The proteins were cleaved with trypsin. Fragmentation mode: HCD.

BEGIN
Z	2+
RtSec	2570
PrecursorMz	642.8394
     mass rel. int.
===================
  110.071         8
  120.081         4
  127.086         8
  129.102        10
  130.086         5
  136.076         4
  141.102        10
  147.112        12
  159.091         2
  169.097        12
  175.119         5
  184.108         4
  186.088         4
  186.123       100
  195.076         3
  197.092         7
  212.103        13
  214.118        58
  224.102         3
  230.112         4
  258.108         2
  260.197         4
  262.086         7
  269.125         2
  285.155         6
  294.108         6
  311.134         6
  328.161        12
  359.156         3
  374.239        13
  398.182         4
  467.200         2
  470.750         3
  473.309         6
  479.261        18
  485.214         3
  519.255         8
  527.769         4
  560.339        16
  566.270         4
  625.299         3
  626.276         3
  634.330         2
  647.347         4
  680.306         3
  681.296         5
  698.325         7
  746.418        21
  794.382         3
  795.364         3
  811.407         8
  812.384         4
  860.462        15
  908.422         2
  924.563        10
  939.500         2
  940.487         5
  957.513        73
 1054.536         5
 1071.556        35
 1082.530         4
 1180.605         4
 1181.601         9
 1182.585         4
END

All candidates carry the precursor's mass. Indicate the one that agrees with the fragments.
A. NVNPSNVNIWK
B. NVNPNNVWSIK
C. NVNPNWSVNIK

C, NVNPNWSVNIK.

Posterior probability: 99%
Interpreted peaks: 129.102 [y(1)-H2O], 130.086 [y(1)-NH3], 147.112 [y(1)], 159.091 [W immonium], 184.108 [internal-NP-CO], 186.123 [a(2)], 197.092 [b(2)-NH3], 212.103 [internal-NP], 214.118 [b(2)], 260.197 [y(2)], 311.134 [b(3)-NH3], 328.161 [b(3)], 374.239 [y(3)], 398.182 [internal-PNW], 470.750 [y(8)-NH3²⁺], 473.309 [y(4)], 479.261 [y(8)²⁺], 485.214 [internal-PNWS], 527.769 [y(9)-NH3²⁺], 560.339 [y(5)], 634.330 [precursor-NH3²⁺], 698.325 [internal-PNWSVN], 746.418 [y(6)], 860.462 [y(7)], 939.500 [y(8)-H2O], 940.487 [y(8)-NH3], 957.513 [y(8)], 1054.536 [y(9)-NH3], 1071.556 [y(9)]